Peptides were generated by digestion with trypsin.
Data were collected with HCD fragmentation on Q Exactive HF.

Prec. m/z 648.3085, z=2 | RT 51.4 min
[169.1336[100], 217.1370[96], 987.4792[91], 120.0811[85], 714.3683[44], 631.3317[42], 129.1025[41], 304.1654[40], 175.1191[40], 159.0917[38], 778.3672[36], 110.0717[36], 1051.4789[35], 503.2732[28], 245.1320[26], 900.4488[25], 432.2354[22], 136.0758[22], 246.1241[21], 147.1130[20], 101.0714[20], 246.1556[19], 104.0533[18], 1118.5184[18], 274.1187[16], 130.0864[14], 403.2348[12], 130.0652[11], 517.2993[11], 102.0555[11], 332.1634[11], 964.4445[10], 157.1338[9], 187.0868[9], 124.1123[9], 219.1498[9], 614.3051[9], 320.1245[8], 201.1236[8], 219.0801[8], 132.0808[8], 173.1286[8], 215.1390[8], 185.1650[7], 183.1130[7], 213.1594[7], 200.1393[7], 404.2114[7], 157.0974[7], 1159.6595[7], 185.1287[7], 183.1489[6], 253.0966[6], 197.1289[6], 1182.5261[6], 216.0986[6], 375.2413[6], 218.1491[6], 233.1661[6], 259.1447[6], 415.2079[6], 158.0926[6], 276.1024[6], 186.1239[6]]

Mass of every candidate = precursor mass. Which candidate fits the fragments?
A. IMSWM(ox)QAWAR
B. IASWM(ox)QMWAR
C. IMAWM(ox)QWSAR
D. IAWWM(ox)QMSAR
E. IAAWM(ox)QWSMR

Choice A, IMSWM(ox)QAWAR.

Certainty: confident
Identified fragments: {"217.14": "a2", "987.48": "y8-CH4SO", "714.37": "y6-CH4SO", "631.33": "y5", "304.17": "a3", "175.12": "y1", "159.09": "imm(W)", "778.37": "y6", "1051.48": "y8", "503.27": "y4", "245.13": "b2", "900.45": "y7-CH4SO", "432.24": "y3", "101.07": "imm(Q)", "246.16": "y2", "104.05": "imm(M)", "1118.52": "y9-CH4SO", "332.16": "b3", "964.44": "y7", "614.31": "y5-NH3", "1182.53": "y9", "415.21": "y3-NH3", "158.09": "y1-NH3"}